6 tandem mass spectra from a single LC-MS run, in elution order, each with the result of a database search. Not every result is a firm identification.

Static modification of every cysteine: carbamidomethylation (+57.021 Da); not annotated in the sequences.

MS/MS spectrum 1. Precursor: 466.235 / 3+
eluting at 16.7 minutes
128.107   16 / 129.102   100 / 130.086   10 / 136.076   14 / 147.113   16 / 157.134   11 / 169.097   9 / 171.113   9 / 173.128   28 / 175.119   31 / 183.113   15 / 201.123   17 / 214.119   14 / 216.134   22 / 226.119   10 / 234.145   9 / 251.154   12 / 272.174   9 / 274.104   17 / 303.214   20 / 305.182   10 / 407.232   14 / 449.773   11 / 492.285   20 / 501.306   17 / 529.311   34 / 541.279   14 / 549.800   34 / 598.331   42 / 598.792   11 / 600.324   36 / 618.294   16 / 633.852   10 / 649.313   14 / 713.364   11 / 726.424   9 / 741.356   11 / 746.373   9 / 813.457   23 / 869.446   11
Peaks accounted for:
- 175.119: y1
- 303.214: y2
- 529.311: y4
- 541.279: y9^2
- 598.792: y10^2
- 649.313: y11^2
- 201.123: b2
- 598.331: y5-H3PO4
- 726.424: y6-H3PO4
- 813.457: y7-H3PO4
- 407.232: y7-H3PO4^2
- 492.285: y9-H3PO4^2
- 549.800: y10-H3PO4^2
- 600.324: y11-H3PO4^2
- 183.113: b2-H2O
- 173.128: a2
- 171.113: internal-GI
- 216.134: internal-SK
- 274.104: internal-TDG
Putative IDs:
* VTDGISKS(+79.97)PEKR 99%
PTMs: phosphorylation on S8; Molecular formula: C55H98N17O23P; Monoisotopic mass: 1395.6759 Da; Residues whose order the peaks leave open: G4-S8, P9-E10

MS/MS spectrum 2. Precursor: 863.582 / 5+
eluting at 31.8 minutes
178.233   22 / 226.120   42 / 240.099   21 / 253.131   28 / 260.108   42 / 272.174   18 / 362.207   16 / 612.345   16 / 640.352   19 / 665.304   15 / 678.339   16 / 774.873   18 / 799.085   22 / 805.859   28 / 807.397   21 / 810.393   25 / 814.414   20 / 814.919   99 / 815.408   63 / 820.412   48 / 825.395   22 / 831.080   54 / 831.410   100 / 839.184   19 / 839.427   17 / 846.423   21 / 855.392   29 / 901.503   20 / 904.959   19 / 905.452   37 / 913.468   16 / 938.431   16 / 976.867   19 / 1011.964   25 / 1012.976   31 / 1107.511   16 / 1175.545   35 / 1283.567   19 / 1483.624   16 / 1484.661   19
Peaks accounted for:
- 362.207: y4
- 678.339: y7
- 807.397: y8
- 938.431: y9
- 1283.567: y12
- 1483.624: y14
- 1011.964: y19^2
- 260.108: b2
Putative IDs:
* MQVDQEEPHTEEQQQQPQTPAENKAESEEMETSQAGSK 60%
* another sequence or form 40%

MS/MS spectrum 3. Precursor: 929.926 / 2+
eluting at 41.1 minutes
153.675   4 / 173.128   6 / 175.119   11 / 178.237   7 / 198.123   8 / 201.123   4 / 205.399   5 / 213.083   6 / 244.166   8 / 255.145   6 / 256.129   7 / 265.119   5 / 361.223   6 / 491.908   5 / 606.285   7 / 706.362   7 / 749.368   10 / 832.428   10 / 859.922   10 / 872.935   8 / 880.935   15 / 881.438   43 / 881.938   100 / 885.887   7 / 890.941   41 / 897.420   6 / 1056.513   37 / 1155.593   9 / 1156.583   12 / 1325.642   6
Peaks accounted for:
- 175.119: y1
- 361.223: y3
- 1056.513: y9
- 1155.593: y10
- 265.119: b2
- 606.285: b6-H3PO4
- 880.935: parent-H3PO4^2
Putative IDs:
* YTSGS(+79.97)KVGTCTLYSVR 45%
* YTS(+79.97)GSKVGTCTLYSVR 40%
* another sequence or form 15%
These differ only in where the modification sits.

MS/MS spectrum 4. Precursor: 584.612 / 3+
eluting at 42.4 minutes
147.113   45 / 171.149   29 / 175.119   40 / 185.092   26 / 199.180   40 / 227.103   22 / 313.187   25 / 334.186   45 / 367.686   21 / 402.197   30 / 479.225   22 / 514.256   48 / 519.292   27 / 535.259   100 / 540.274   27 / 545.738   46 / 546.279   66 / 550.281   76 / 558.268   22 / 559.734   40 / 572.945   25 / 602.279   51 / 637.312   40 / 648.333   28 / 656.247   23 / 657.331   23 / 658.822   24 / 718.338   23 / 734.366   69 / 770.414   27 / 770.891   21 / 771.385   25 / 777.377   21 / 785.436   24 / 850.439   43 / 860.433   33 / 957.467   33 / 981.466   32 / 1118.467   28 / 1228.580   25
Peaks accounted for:
- 175.119: y1
- 550.281: y4
- 637.312: y5
- 734.366: y6
- 367.686: y6^2
- 402.197: y7-H3PO4^2
- 957.467: y9-H3PO4
- 1228.580: y12-H3PO4
- 313.187: internal-PSK
Putative IDs:
* LPSKPSSPGS(+79.97)PSPMFR 90%
* LPSKPSS(+79.97)PGSPSPMFR 5%
These differ only in where the modification sits.
PTMs: phosphorylation on S10; Molecular formula: C74H119N20O25PS; Monoisotopic mass: 1750.8114 Da; Residues whose order the peaks leave open: L1-S10, P13-F15

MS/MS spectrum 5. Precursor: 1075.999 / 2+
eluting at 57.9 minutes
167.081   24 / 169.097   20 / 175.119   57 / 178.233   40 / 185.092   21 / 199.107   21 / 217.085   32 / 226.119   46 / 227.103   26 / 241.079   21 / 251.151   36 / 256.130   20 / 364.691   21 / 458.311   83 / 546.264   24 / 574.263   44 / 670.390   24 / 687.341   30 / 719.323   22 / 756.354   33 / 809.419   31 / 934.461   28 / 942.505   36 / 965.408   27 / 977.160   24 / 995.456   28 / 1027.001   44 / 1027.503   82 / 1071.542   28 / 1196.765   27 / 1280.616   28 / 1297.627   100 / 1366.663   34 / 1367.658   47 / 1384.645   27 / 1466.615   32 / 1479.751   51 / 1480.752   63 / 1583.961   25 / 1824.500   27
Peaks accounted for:
- 175.119: y1
- 458.311: y4
- 670.390: y6
- 942.505: y9
- 1071.542: y10
- 1297.627: y12
- 574.263: b5
- 687.341: b6
- 1280.616: y12-NH3
- 1366.663: y13-H3PO4
- 1479.751: y14-H3PO4
- 169.097: b2-H2O
- 256.130: b3-H2O
- 756.354: b7-H3PO4
- 546.264: a5
- 1027.001: parent-H3PO4^2
- 199.107: internal-PE-CO
- 227.103: internal-PE
- 251.151: internal-HL
- 1027.503: parent-H3PO4^2 iso1
- 1367.658: y13-H3PO4 iso1
- 1480.752: y14-H3PO4 iso1
Putative IDs:
* SVSYHLS(+79.97)PEENSAPDALVR 90%
PTMs: phosphorylation on S7; Molecular formula: C89H140N25O35P; Monoisotopic mass: 2149.9681 Da; Residues whose order the peaks leave open: S1-H5, P8-E9, N11-A13, P14-D15, A16-V18

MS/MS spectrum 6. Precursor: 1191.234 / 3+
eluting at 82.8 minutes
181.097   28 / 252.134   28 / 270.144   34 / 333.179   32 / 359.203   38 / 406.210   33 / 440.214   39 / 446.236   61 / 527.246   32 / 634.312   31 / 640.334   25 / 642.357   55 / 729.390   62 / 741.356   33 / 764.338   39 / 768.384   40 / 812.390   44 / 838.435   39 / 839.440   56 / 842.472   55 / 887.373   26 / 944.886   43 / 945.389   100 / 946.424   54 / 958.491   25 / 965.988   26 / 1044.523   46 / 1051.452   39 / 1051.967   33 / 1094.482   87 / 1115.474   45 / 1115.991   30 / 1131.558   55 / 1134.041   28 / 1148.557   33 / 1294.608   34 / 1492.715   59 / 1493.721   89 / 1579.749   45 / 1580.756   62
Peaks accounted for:
- 359.203: y3
- 446.236: y4
- 642.357: y6
- 729.390: y7
- 842.472: y8
- 1044.523: y10
- 1131.558: y11
- 1294.608: y12
- 1492.715: y14
- 1579.749: y15
- 965.988: y19-NH3^2
- 252.134: internal-TAP-H2O
- 270.144: internal-TAP
- 440.214: internal-PVQD
- 527.246: internal-PVQDS
- 1493.721: y14 iso1
- 1580.756: y15 iso1
Putative IDs:
* SS(+79.97)PGLYTAPVQDSLQPTAVSPTYSSDISPVSPSR 45%
* SSPGLYT(+79.97)APVQDSLQPTAVSPTYSSDISPVSPSR 20%
* S(+79.97)SPGLYTAPVQDSLQPTAVSPTYSSDISPVSPSR 15%
* SSPGLY(+79.97)TAPVQDSLQPTAVSPTYSSDISPVSPSR 5%
* another sequence or form 15%
These differ only in where the modification sits.

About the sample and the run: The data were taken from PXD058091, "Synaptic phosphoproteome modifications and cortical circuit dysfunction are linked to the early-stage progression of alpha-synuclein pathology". The sample originates from Mus musculus. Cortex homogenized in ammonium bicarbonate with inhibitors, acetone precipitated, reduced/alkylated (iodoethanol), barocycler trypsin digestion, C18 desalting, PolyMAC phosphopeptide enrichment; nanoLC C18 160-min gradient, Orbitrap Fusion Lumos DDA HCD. Sample details: strain: C57; material: sensorimotor cortex homogenate; treatment: monomeric alpha-synuclein (control); time: 3 months post-injection; extract: phosphopeptide enrichment (PolyMAC). The proteins were cleaved with trypsin. Acquisition: HCD on Orbitrap Fusion Lumos.